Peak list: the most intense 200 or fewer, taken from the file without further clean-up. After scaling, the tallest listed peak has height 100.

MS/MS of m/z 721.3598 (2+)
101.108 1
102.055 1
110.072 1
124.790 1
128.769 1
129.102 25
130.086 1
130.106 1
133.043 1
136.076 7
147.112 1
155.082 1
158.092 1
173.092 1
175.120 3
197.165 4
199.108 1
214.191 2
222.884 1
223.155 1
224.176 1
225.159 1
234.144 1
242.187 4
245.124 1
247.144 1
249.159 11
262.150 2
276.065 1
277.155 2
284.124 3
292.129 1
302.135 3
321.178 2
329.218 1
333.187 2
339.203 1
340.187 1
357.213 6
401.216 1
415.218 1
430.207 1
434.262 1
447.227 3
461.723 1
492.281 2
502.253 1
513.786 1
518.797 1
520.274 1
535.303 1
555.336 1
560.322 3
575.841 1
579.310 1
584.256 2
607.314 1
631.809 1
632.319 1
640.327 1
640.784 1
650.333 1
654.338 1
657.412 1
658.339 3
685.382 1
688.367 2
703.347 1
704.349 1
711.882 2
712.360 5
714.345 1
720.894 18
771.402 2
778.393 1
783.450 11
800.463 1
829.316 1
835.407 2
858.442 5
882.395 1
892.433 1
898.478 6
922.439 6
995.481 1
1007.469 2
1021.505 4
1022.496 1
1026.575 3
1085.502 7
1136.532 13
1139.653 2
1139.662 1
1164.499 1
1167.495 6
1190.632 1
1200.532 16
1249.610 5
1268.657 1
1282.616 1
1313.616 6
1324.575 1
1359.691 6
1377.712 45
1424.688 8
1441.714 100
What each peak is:
precursor	1441.714
y10	1200.532
y10-CH4SO	1136.532
imm(Y)	136.076
y9	1085.502
y8	922.439
b3	357.213
y11	1313.616
y8-CH4SO	858.442
y11-CH4SO	1249.610
precursor-H2O++	712.360
y9-CH4SO	1021.505
b2	242.187
y1	175.120
y4	447.227
y5	560.322
y6	688.367
a4	492.281
y7	835.407
a2	214.191
y2	262.150
y3	333.187
b4	520.274
b2-H2O	224.176
b3-NH3	340.187
a3	329.218
a1	101.108
b3-H2O	339.203
y2-NH3	245.124
b2-NH3	225.159
b5	607.314
a5	579.310
y4-NH3	430.207
y8++	461.723
b8	995.481
y1-NH3	158.092
b7	882.395
First choice: KIDYSM(ox)QLNASR
Assignment confidence: confident
Lower-ranked matches: -
Mods: oxidation on M6 | Chemical formula: C60H100N18O21S | Calculated monoisotopic mass: 1440.7031 Da | Share of listed intensity explained: 52% | Bond coverage: 11 of 11 | Neutral mass: 1440.705 Da | Order taken from the database: none

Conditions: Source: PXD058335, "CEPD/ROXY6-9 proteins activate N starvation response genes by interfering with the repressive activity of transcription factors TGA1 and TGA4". The sample was prepared from Arabidopsis thaliana. Sample conditions: strain: Col-0; material: root; treatment: biotin 150 µM, 1 h; extract: streptavidin pull-down of biotinylated proteins. The digestion used trypsin. Data were collected on Q Exactive HF. Peaks come from MaxQuant's processed lists, in which most multiply charged fragments are given as 1+.